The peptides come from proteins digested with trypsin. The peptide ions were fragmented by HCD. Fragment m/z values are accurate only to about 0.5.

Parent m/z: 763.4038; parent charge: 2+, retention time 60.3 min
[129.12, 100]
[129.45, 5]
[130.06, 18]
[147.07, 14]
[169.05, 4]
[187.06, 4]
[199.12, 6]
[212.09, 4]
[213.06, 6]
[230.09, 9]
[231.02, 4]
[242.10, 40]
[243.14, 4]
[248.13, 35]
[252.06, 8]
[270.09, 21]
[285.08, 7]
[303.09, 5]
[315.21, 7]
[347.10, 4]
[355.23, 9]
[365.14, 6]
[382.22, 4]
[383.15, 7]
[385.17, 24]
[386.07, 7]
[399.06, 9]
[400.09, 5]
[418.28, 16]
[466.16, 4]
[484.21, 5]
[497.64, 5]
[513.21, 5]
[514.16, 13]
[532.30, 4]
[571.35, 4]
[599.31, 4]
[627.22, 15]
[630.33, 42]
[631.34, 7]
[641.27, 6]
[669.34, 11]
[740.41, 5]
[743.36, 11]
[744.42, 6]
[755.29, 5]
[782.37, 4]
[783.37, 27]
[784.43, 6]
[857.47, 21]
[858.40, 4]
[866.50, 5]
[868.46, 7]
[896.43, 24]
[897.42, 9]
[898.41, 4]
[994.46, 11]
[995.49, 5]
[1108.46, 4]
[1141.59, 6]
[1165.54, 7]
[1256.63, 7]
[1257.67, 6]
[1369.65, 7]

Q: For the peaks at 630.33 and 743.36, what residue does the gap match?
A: Between the peaks lies a gap of 113.03, matching leucine or isoleucine (L/I), for which the residue mass is 113.08.

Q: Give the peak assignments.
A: 147.07: y1, 248.13: y2, 418.28: y4, 630.33: y6, 743.36: y7, 857.47: y8, 994.46: y9, 1141.59: y10, 571.35: y10²⁺, 1256.63: y11, 1369.65: y12, 270.09: b2, 385.17: b3, 532.30: b4, 669.34: b5, 783.37: b6, 896.43: b7, 1108.46: b9, 1165.54: b10, 230.09: y2-H2O, 252.06: b2-H2O, 514.16: b4-H2O, 129.12: a1, 242.10: a2, 641.27: a5, 868.46: a7, 386.07: b3 13C, 631.34: y6 13C, 744.42: y7 13C, 784.43: b6 13C, 858.40: y8 13C, 897.42: b7 13C, 995.49: y9 13C, 1257.67: y11 13C

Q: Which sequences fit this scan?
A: [+57.0215]-VLDFHNLPDGITK
Estimated confidence: good

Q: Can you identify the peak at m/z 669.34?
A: The peak at m/z 669.34 belongs to b5, i.e. the first 5 residues (VLDFH), charge 1+.

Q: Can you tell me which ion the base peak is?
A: The peak at m/z 129.12 is a1: the first residue (V), charge 1+, minus CO.